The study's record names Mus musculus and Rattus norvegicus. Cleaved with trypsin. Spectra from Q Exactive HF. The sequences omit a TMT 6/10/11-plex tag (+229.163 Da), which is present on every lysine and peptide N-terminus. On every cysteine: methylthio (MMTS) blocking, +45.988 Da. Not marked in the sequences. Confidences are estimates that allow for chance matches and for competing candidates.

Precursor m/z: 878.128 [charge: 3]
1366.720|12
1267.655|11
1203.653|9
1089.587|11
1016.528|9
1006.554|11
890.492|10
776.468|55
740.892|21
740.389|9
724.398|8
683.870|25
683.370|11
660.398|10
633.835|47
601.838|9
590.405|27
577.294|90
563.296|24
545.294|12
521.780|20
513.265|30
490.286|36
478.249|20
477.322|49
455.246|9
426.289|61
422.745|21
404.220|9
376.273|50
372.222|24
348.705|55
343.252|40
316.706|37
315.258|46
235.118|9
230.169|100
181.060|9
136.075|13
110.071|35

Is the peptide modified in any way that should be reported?
Yes, the peptide has oxidation on M2 and oxidation on M12.

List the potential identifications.
IM[+15.9949]PHTEAQIVNM[+15.9949]ETGELTK 99%

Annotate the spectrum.
ion	m/z
y1	376.273
y2	477.322
y3	590.405
y5	776.468
y7	1006.554
b1	343.252
b2	490.286
b4	724.398
b7^2	513.265
b8^2	577.294
b9^2	633.835
b10^2	683.370
b11^2	740.389
y8-64	1089.587
b2-64	426.289
b4-64	660.398
b5-18^2	404.220
b6-64	890.492
a1	315.258
int(PH)	235.118
Imm-H	110.071
whole tag	230.169

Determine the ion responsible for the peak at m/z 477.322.
m/z 477.322 is assigned as y2, that is, the last 2 residues (TK), charge 1+.

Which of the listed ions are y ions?
y1, y2, y3, y5 and y7.

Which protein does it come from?
Medium-chain acyl-CoA ligase ACSF2, mitochondrial (Acsf2, Q499N5, Rattus norvegicus), residues 436 to 454; it is shared, with other genes numbering 1.

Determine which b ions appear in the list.
b1, b2, b4, b7, b8, b9, b10 and b11.